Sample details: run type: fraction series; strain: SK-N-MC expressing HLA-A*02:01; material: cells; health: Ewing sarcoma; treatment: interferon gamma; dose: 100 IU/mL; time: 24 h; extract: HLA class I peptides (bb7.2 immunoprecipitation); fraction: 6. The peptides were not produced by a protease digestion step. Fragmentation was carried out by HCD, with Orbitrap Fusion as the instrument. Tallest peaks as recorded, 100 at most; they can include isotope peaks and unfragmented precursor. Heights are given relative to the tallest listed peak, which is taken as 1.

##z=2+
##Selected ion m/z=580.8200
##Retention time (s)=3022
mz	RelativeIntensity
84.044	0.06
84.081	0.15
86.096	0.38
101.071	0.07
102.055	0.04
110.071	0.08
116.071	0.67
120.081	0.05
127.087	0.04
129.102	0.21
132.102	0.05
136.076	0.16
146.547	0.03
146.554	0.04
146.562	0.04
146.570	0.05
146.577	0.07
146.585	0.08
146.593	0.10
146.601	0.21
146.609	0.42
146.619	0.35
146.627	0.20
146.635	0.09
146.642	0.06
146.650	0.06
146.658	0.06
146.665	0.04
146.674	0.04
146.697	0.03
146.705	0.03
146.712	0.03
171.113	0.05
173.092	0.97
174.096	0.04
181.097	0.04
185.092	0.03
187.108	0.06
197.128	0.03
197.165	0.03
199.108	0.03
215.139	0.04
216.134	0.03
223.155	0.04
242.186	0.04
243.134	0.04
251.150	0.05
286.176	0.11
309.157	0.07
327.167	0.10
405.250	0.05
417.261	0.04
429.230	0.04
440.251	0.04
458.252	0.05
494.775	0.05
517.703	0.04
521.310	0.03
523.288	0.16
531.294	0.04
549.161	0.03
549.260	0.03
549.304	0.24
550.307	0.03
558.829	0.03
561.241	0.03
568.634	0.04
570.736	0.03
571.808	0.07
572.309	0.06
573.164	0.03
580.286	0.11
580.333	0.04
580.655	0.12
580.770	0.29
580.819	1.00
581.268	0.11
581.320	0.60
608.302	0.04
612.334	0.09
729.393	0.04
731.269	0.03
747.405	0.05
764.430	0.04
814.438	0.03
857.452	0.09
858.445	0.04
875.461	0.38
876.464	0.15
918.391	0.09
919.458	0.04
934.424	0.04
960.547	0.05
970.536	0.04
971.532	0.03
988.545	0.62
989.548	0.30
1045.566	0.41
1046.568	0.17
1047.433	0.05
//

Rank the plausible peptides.
KLYGSPTQIGP - 99%

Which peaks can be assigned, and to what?
* 116.071 = y1
* 173.092 = y2
* 286.176 = y3
* 612.334 = y6
* 919.458 = y9
* 242.186 = b2
* 405.250 = b3
* 549.304 = b5
* 747.405 = b7
* 875.461 = b8
* 988.545 = b9
* 494.775 = b9^2+
* 1045.566 = b10
* 523.288 = b10^2+
* 531.294 = b5-H2O
* 729.393 = b7-H2O
* 857.452 = b8-H2O
* 429.230 = b8-H2O^2+
* 970.536 = b9-H2O
* 521.310 = a5
* 960.547 = a9
* 571.808 = prec-H2O^2+
* 580.819 = prec^2+
* 171.113 = IG internal
* 181.097 = PT-H2O internal
* 185.092 = SP internal
* 199.108 = PT internal
* 309.157 = PTQ-H2O internal
* 327.167 = PTQ internal
* 440.251 = PTQI internal
* 84.044 = imm. Q-NH3
* 84.081 = imm. K-NH3
* 86.096 = imm. L/I
* 101.071 = imm. Q
* 136.076 = imm. Y
* 174.096 = y2 13C
* 550.307 = b5 13C
* 572.309 = prec-H2O^2+ 13C
* 581.320 = prec^2+ 13C
* 876.464 = b8 13C
* 971.532 = b9-H2O 13C
* 989.548 = b9 13C
* 1046.568 = b10 13C

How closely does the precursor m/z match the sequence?
The calculated m/z comes out at 580.8191, for an error of +1.5 ppm.